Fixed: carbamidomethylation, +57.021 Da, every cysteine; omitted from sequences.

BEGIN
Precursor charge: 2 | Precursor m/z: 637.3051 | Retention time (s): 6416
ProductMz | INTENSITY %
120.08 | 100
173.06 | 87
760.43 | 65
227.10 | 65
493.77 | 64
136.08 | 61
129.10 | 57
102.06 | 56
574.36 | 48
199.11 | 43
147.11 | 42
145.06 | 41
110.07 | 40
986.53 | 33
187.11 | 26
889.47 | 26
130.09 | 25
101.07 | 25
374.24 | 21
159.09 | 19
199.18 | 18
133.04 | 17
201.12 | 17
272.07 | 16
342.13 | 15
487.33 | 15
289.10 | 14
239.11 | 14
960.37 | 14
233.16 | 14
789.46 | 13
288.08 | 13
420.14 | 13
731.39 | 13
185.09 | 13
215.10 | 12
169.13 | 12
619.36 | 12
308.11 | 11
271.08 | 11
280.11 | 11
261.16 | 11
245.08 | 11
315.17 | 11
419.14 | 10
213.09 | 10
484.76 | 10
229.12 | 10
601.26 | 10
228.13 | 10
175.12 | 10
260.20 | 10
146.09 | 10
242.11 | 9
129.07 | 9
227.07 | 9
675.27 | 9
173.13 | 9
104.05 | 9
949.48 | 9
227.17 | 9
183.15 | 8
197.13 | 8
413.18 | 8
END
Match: [Carbamyl]-EDPEWSLNIK, 90%
Calculated monoisotopic mass: 1272.5986 Da; Share of listed intensity explained: 46%; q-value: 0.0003; Measured neutral mass: 1272.596 Da; Order not fixed by the main ion series: none
Peaks accounted for: 147.11 = y1 | 260.20 = y2 | 374.24 = y3 | 487.33 = y4 | 574.36 = y5 | 760.43 = y6 | 889.47 = y7 | 986.53 = y8 | 493.77 = y8(2+) | 173.06 = b1 | 288.08 = b2 | 129.10 = y1-18 | 130.09 = y1-17 | 484.76 = y8-18(2+) | 145.06 = a1 | 315.17 = internal SLN | 342.13 = internal DPE | 413.18 = internal PEW | 102.06 = E immonium | 159.09 = W immonium

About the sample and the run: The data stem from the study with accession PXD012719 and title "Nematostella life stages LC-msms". The sample derives from Nematostella vectensis. Protein cleavage by trypsin. Fragmentation was carried out by HCD, with Q Exactive as the instrument.